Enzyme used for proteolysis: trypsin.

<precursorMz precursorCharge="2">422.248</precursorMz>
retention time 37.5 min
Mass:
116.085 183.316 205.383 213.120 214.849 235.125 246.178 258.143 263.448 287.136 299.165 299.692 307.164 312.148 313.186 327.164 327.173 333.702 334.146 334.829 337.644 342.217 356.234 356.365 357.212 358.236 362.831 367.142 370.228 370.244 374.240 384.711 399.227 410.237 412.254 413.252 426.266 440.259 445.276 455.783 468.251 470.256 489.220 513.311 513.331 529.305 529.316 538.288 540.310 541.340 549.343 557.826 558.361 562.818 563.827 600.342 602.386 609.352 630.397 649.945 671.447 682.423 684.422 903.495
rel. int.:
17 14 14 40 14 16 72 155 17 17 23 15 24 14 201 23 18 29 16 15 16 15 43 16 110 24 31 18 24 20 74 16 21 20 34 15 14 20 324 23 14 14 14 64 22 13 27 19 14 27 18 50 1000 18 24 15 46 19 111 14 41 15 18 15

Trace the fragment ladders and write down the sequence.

Charge 2+ and m/z 422.248 put the neutral mass of the precursor at 842.481 Da.

y series, read from the C-terminus, beginning at water plus a proton (19.018):
y2 246.178: +227.160 = possibly K + V
y3 374.240: +128.062 = Q
y4 445.276: +71.036 = A
y5 558.361: +113.085 = L/I
y6 671.447: +113.086 = L/I
Delta (MH+ - last y): 172.04 = D with the terminal +57.02

Here is the b series, read from the N-terminus and starting from a proton (1.007):
b? 399.227: +398.220 = unidentified residues
b? 470.256: +71.029 = A
The gap from the last b ion to the whole peptide (MH+, less water) is 355.22, which corresponds to unidentified residues

What the steps support is [Carbamidomethyl]-DLLAQ[gap 227.160]; they leave the rest open. Read L as L or I.

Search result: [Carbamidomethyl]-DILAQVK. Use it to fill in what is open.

227.160 Da is VK, whose residues add up to 227.163.
Calculated mass 842.486 Da; observed 842.481 Da.

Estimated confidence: 85%
Identified fragments:
246.178 y2+
258.143 a2+
313.186 int. LAQ
357.212 y3-NH3+
374.240 y3+
399.227 b3+
412.254 int. LAQV
413.252 parent-H2O++
445.276 y4+
470.256 b4+
541.340 y5-NH3+
558.361 y5+
671.447 y6+